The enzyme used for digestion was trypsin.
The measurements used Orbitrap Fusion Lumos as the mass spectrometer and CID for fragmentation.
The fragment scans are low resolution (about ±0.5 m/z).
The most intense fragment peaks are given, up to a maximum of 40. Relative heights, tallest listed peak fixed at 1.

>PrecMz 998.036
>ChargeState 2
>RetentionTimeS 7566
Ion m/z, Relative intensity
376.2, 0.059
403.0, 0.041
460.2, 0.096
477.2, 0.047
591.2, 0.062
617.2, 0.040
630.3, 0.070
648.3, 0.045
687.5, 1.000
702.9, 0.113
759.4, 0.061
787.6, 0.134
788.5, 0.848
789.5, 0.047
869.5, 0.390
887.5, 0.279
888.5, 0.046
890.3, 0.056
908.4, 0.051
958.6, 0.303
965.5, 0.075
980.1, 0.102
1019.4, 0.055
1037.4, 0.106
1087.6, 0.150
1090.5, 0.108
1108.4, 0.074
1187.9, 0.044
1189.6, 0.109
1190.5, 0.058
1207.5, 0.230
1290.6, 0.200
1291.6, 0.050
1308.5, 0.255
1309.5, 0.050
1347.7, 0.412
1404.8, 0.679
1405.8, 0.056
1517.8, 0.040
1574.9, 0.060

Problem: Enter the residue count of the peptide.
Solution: 16 residues.

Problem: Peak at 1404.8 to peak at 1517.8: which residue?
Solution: Taking the difference yields 113.0, in agreement with leucine or isoleucine (L/I), residue mass 113.1.

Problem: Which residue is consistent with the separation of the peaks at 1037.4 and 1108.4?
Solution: That is a gap of 71.0, so it matches alanine (A) (residue mass 71.0).

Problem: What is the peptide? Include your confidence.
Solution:
#1 EQYGLGPYEAVTPLTK[TMT6plex] | 0.99

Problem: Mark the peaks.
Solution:
y4 687.5
y5 788.5
y11 1404.8
y10 1347.7
y14++ or y6-H2O 869.5
y7 958.6
y6 887.5
b12 1308.5
b11 1207.5
b12-H2O 1290.6
y8 1087.6
y11++ 702.9
b11-H2O 1189.6
b10-H2O 1090.5
b9 1037.4
b4-H2O 460.2
b10 1108.4
b6-H2O 630.3
b5 591.2
y12++ 759.4
y13 1574.9
y1 376.2
b8-H2O 890.3
b9-H2O 1019.4
b8 908.4
b12 13C 1309.5
y2 477.2
y5 13C 789.5
y6 13C 888.5
b6 648.3
b3-H2O 403.0
y12 1517.8

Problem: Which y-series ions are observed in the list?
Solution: y1, y2, y4, y5, y6, y7, y8, y10, y11, y12 and y13.